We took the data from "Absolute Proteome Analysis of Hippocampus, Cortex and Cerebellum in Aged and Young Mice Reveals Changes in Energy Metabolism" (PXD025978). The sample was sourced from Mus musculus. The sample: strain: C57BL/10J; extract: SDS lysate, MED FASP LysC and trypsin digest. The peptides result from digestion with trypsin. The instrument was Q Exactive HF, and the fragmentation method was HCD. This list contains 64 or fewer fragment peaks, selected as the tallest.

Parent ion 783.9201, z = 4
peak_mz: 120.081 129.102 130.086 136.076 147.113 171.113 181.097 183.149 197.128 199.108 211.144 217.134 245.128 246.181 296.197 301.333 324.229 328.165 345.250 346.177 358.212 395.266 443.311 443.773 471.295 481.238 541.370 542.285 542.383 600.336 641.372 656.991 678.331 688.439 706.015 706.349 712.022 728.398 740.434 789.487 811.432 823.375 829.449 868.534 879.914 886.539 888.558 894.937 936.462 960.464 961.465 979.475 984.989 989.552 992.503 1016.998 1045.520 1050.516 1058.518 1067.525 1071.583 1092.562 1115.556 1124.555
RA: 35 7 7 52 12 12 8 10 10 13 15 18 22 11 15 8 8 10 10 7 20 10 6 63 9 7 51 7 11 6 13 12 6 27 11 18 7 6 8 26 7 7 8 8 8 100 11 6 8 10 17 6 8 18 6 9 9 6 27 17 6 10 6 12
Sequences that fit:
1. FPLIEQTYYPNHREMLTLPTFPVVVK - firm
PTMs: none
Formula: C149H226N34O38S
Calculated mass: 3131.6518 Da
Matched intensity: 77%
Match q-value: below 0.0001
Species: Mus musculus
Order not shown by the fragments: F1-P2, P10-E14, P22-V23
Ion assignments: imm F at 120.081; y1-H2O at 129.102; y1-NH3 at 130.086; imm Y at 136.076; y1 at 147.113; PT-CO internal at 171.113; PT-H2O internal at 181.097; PL-CO internal at 183.149; PV internal at 197.128; PT internal at 199.108; PL internal at 211.144; a2 at 217.134; b2 at 245.128; y2 at 246.181; PVV internal at 296.197; PLI internal at 324.229; y3 at 345.250; MLT internal at 346.177; b3 at 358.212; PVVV internal at 395.266; y8++ at 443.773; b4 at 471.295; y5 at 541.370; b5 at 600.336; b16+++ at 678.331; y6 at 688.439; b17+++ at 712.022; b6 at 728.398; y7 at 789.487; b7-H2O at 811.432; b7 at 829.449; y8-H2O at 868.534; y8 at 886.539; b14++ at 894.937; b15++ at 960.464; y17++ at 989.552; b8 at 992.503; b16++ at 1016.998; b17-H2O++ at 1058.518; b17++ at 1067.525; b18-NH3++ at 1115.556